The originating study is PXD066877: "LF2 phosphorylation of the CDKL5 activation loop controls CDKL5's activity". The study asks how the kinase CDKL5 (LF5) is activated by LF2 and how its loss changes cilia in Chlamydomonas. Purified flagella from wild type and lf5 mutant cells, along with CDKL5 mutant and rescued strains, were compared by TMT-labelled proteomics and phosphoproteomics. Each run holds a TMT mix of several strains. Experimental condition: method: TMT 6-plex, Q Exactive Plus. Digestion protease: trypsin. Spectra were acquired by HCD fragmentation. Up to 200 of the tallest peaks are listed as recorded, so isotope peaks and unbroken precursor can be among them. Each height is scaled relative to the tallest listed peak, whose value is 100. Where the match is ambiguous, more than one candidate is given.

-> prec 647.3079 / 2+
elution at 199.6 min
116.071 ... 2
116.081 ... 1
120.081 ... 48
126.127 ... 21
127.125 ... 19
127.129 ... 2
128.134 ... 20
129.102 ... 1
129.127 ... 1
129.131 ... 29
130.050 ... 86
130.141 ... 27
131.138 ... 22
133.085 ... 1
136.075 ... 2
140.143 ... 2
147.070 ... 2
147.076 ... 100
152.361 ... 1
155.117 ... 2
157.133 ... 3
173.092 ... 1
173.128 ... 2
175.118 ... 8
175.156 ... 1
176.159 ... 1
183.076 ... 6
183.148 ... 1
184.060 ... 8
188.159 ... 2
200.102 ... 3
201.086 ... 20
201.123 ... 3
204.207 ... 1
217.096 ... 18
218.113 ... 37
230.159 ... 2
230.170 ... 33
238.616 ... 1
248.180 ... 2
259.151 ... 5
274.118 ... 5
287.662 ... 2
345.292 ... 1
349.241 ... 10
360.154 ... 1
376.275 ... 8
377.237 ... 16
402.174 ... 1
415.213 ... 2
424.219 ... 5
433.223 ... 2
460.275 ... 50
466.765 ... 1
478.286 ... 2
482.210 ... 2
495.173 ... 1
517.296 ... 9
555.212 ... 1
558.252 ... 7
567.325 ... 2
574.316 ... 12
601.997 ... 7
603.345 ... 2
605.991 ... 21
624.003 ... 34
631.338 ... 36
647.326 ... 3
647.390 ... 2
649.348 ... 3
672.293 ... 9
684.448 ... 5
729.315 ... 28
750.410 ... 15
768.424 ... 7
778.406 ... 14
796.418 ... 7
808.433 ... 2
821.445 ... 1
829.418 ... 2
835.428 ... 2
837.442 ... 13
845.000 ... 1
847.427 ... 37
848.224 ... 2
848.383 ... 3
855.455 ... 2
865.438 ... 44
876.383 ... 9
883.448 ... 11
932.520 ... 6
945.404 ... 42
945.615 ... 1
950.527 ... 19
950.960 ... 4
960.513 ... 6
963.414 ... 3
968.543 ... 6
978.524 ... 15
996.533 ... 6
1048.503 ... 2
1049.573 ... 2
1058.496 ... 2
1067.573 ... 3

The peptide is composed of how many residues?
Length: 10 residues.

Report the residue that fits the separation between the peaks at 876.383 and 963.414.
The peaks are 87.031 apart, matching serine (S) with residue mass 87.032.

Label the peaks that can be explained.
147.076 -> y1, 218.113 -> y2, 377.237 -> b1, 558.252 -> b2, 672.293 -> b4, 729.315 -> b5, 876.383 -> b6, 963.414 -> b7, 200.102 -> y2-18, 201.086 -> y2-17, 460.275 -> b2-98, 517.296 -> b3-98, 574.316 -> b4-98, 631.338 -> b5-98, 778.406 -> b6-98, 865.438 -> b7-98, 945.404 -> b7-18, 978.524 -> b8-98, 1058.496 -> b8-18, 349.241 -> a1, 848.383 -> a6, 173.128 -> internal-SL-28, 201.123 -> internal-SL, 120.081 -> Imm-F, 230.170 -> tag ion, 126.127 -> tag reporter, 127.125 -> tag reporter, 127.129 -> tag reporter, 128.134 -> tag reporter, 129.127 -> tag reporter, 129.131 -> tag reporter, 130.141 -> tag reporter, 131.138 -> tag reporter

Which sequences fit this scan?
1. (+229.16)-FT(+79.97)GGGFSLAQ, probability 99%

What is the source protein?
Cilia- and flagella-associated protein 58 central coiled coil domain-containing protein (CHLRE_13g584400v5, A8HUA7), residues 859 to 868.